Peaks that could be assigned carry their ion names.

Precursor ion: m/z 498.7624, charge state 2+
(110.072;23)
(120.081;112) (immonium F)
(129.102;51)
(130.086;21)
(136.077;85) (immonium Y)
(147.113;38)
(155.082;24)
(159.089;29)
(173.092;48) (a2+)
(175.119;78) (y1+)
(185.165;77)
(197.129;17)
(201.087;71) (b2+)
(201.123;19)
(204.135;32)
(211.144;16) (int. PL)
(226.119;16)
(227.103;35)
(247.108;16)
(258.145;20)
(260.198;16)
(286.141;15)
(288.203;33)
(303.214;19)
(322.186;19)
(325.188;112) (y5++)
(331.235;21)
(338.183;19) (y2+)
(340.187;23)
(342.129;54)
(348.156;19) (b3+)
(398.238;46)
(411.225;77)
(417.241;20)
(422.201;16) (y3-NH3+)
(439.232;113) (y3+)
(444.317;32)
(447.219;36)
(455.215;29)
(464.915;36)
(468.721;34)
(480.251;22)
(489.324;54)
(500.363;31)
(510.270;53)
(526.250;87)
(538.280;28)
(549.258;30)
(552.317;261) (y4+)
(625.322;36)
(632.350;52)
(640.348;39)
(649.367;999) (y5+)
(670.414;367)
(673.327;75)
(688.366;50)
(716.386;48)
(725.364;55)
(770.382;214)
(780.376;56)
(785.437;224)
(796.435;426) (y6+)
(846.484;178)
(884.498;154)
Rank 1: AEFPLTYR 99%
Molecular formula: C47H69N11O13
Theoretical neutral mass: 995.5076 Da
Mass error: +2.6 ppm
Matched intensity: 46%
Bonds covered: 6 of 7
Species: Toxoplasma gondii
Neutral mass: 995.510 Da
Order taken from the database: A1-E2

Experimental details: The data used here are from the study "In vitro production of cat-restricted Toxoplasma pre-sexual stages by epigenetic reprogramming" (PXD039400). Species listed for the study: Homo sapiens and Toxoplasma gondii RH. The sample: strain: RH AP2XII-1 mAID / AP2XI-2 mAID; material: infected human foreskin fibroblast cells; genotype: AP2XII-1 and AP2XI-2 conditional double knockdown (auxin-inducible degron); treatment: indole-3-acetic acid (AP2 depletion); time: 48 h; medium: DMEM with 10% fetal bovine serum. The digesting enzyme was trypsin. MS/MS acquired on Q Exactive HF.